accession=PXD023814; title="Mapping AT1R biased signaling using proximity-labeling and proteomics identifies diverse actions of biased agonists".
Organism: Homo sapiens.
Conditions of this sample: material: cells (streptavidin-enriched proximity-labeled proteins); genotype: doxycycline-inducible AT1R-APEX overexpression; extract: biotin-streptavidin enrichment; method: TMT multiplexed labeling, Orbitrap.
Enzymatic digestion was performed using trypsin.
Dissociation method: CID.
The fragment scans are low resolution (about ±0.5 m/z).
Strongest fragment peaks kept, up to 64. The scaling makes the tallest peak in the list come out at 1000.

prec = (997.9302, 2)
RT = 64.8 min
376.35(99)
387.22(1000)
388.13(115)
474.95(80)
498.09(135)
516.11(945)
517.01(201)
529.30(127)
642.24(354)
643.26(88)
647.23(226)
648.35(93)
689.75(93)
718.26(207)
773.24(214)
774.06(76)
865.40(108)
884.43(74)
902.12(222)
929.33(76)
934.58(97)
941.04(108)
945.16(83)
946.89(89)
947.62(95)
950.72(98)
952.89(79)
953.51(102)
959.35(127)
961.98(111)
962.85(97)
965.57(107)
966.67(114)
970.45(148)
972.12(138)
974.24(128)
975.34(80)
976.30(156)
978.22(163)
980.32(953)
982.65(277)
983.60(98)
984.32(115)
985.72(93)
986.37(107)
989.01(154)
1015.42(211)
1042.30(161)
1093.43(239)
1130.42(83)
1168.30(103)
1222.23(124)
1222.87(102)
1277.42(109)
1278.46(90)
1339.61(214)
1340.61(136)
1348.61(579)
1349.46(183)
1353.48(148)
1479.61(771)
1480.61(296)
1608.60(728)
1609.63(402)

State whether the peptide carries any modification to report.
Yes. To report: acetylation on the N-terminus and oxidation on M11.

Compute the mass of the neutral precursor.
The expression (m/z − 1.00728) × 2 evaluates to 1993.846 Da.

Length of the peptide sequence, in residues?
The peptide has 17 residues.

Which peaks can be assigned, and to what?
y3 at 387.22; y4 at 516.11; y5 at 647.23; y6 at 718.26; y7 at 865.40; y8 at 980.32; y9 at 1093.43; y11 at 1353.48; b5 at 529.30; b6 at 642.24; b7 at 773.24; b9 at 1015.42; b10 at 1130.42; b11 at 1277.42; b12 at 1348.61; b13 at 1479.61; b14 at 1608.60; b8-H2O at 884.43; prec-H2O^2 at 989.01; y3 isotope at 388.13; y4 isotope at 517.01; b6 isotope at 643.26; y5 isotope at 648.35; b7 isotope at 774.06; b11 isotope at 1278.46; b12 isotope at 1349.46; b13 isotope at 1480.61; b14 isotope at 1609.63

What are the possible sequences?
(ac)-ATQADLMELDM(ox)AMEPDR
Conf.: 99%
Competing matches: none close

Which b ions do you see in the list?
b5, b6, b7, b9, b10, b11, b12, b13 and b14.

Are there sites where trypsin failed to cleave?
There are none.

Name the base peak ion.
mz=387.22; ion=y3; description=the last 3 residues (PDR), charge 1+

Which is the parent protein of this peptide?
Catenin beta-1 (CTNNB1, P35222), residues 2 to 18.